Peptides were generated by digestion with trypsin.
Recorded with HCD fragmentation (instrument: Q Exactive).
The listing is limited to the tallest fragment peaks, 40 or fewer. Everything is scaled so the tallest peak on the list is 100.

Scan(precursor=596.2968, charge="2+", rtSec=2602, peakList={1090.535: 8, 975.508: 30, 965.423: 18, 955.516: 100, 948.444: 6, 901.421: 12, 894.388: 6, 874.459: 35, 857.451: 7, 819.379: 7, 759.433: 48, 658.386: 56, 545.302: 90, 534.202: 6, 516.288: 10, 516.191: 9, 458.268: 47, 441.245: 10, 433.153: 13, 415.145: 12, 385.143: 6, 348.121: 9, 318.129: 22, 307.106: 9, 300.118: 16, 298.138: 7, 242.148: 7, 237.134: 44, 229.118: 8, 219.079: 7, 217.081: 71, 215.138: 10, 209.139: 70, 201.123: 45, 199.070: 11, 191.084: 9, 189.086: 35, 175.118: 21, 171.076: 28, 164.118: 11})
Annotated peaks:
* 175.12 = y1
* 458.27 = y4
* 545.30 = y5
* 658.39 = y6
* 759.43 = y7
* 874.46 = y8
* 975.51 = y9
* 1090.54 = y10
* 217.08 = b2
* 318.13 = b3
* 433.15 = b4
* 534.20 = b5
* 441.25 = y4-NH3
* 199.07 = b2-H2O
* 300.12 = b3-H2O
* 415.15 = b4-H2O
* 516.19 = b5-H2O
* 189.09 = a2
* 201.12 = internal-LS
* 215.14 = internal-TL
Candidate: TDTDTLSPSVR, 99%
Formula: C48H82N14O21 | Monoisotopic mass: 1190.5779 Da | Explained intensity: 61% | Backbone bonds with an ion: 8 of 10 | Termini: one end was not made by the enzyme